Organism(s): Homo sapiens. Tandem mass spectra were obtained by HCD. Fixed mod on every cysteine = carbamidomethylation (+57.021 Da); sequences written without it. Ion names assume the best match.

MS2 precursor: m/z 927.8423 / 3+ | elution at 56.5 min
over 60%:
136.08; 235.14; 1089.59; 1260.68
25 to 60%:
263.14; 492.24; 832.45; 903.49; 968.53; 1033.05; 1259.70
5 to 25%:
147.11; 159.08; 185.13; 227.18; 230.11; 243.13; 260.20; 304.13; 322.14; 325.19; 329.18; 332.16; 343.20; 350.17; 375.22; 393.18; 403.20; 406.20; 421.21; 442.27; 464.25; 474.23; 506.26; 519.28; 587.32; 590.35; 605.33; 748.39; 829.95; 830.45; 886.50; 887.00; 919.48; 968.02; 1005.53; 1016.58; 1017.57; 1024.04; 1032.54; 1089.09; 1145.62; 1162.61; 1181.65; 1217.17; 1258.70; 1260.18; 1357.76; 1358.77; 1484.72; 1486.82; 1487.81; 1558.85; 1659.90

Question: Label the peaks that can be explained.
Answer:
147.11: y1+ +K
260.20: y2+ +L
375.22: y3+ +D
590.35: y5+ +SK
832.45: y8+ +GNA
903.49: y9+ +A
1016.58: y10+ +L
1145.62: y11+ +E
1258.70: y12+ +L
1357.76: y13+ +V
1486.82: y14+ +E
829.95: y16++ +TA
886.50: y17++ +L
968.02: y18++ +Y
1032.54: y19++ +E
1089.09: y20++ +L
1260.18: y24++
263.14: b2+ +VY
350.17: b3+ +S
421.21: b4+ +A
492.24: b5+ +A
605.33: b6+ +I
332.16: b3-H2O+
403.20: b4-H2O+
474.23: b5-H2O+
587.32: b6-H2O+
235.14: a2+
464.25: a5+
159.08: int. SA
185.13: int. AI
227.18: int. IL
230.11: int. SAA
243.13: int. LE
304.13: int. YSA-H2O
322.14: int. YSA
343.20: int. SAAI
393.18: int. YSAA
406.20: int. LEY
519.28: int. ILEY
136.08: Y immonium
830.45: y16++ 13C
887.00: y17++ 13C
1017.57: y10+ 13C
1033.05: y19++ 13C
1259.70: y12+ 13C
1358.77: y13+ 13C

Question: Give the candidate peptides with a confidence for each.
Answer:
* VYSAAILEYLTAEVLELAGNASKDLK | high, 99%

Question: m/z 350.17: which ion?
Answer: The peak at m/z 350.17 is assigned to b3+, which represents the first 3 residues (VYS), charge 1+.

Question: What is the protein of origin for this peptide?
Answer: Histone H2A.Z (H2AZ1, P0C0S5), residues 53 to 78; it is shared, with other genes numbering 1.

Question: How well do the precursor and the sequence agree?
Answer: Expected m/z 927.8355; deviation +7.3 ppm.